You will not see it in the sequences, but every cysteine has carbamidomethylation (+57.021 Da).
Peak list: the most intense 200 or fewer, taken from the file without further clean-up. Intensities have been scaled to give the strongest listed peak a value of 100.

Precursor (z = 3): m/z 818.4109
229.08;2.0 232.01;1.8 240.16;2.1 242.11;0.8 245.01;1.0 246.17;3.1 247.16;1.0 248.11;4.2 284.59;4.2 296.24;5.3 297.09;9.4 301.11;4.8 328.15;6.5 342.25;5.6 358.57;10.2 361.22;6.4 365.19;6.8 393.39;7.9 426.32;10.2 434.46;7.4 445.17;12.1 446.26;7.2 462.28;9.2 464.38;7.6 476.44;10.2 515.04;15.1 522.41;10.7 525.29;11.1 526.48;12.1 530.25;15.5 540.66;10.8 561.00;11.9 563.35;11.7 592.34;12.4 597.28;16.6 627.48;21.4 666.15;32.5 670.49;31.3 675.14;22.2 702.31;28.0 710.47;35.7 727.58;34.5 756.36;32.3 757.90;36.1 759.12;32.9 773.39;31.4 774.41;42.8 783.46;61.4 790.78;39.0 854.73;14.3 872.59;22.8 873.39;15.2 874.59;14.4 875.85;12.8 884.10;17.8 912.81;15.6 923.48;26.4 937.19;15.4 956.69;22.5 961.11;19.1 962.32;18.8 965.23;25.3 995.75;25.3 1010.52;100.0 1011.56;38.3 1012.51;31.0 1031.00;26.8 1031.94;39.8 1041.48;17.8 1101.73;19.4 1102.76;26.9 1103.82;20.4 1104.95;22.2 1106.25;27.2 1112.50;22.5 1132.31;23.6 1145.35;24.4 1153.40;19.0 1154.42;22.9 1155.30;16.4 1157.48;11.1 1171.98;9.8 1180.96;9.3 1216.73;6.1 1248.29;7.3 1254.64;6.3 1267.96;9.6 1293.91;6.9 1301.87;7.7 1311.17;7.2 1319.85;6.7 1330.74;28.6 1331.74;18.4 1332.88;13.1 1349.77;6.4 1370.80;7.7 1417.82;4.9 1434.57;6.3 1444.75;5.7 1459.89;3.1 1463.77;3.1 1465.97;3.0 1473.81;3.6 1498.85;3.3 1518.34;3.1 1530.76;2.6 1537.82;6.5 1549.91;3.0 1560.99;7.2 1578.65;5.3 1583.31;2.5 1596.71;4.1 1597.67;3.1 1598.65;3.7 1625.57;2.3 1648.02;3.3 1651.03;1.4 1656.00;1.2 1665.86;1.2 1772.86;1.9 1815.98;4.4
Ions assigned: {"246.17": "y2", "393.39": "y3", "426.32": "b4", "462.28": "y8++", "464.38": "y4", "525.29": "b5", "592.34": "y5", "666.15": "b14++", "710.47": "b7-NH3", "727.58": "b7", "790.78": "y16++", "923.48": "y8", "965.23": "y19++", "995.75": "b20++", "1010.52": "y9", "1011.56": "y9 M+1", "1031.00": "b21++", "1101.73": "b11", "1104.95": "b22++", "1145.35": "b23-H2O++", "1154.42": "b23++", "1330.74": "b14", "1331.74": "b14 M+1", "1530.76": "b16"}
Peptide: VLVNVDSFGAVGDGISDDTQAFVK
Confidence in the match: 99%
Lower-ranked matches: none close
Elemental formula: C108H169N27O38; Monoisotopic mass: 2452.2122 Da; Measured neutral mass: 2452.211 Da; Residues the ladder does not order: V1-N4, D6-S7, G9-V11, G12-G14, D17-T19

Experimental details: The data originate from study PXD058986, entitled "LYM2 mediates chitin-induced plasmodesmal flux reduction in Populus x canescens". Source species: Populus tremula x Populus alba. The study asks whether poplar LYM2 paralogs and PcLYM2-2 splice variants are made as proteins and bind chitin. Leaf protein extracts of soil-grown grey poplar were enriched on chitin magnetic beads, and the pull-downs were separated by SDS-PAGE, digested in-gel and analysed by LC-MS/MS; there is no control group. Digest: trypsin. The peptides were measured on LTQ Orbitrap Velos. Fragment masses are of low resolution, good to about 0.5 m/z.